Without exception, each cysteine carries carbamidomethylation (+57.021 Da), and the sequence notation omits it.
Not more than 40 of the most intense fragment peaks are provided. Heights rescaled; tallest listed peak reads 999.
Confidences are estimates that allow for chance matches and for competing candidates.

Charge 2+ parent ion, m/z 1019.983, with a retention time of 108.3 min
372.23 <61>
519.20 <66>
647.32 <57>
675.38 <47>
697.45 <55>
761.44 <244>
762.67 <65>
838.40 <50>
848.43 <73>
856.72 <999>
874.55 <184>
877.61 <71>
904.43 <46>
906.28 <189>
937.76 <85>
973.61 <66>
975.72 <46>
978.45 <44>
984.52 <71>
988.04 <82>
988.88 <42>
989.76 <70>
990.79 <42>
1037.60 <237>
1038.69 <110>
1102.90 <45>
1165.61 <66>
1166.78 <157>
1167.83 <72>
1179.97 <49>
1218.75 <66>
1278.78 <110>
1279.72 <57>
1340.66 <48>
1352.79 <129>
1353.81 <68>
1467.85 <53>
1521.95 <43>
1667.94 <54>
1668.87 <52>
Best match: IDVPFDWEYINQM[Oxidation]PQK
Certainty: confident
Intensity explained: 71%
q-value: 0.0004
Protein match: Apolipoprotein B (APOB, P11682)
Location: 360-375
Labelled peaks: [(372.23, "y3"), (647.32, "y5"), (761.44, "y6"), (856.72, "y13^2+"), (874.55, "y7"), (906.28, "y14^2+"), (984.52, "b8-H2O"), (1037.60, "y8"), (1038.69, "y8 isotope"), (1165.61, "b9"), (1166.78, "y9"), (1167.83, "y9 isotope"), (1278.78, "b10"), (1279.72, "b10 isotope"), (1352.79, "y10"), (1353.81, "y10 isotope"), (1467.85, "y11"), (1667.94, "b13"), (1668.87, "b13 isotope")]

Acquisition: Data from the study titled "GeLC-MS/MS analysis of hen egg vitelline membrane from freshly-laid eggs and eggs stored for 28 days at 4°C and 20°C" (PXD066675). The sample under study is from Gallus gallus. Sample conditions: strain: Lohmann Tradition laying hens; material: egg vitelline membrane; time: 0 days (freshly laid); treatment: none (freshly laid). Enzyme used for proteolysis: trypsin. The peptides were measured on LTQ Orbitrap Velos. Fragment m/z values are accurate only to about 0.5.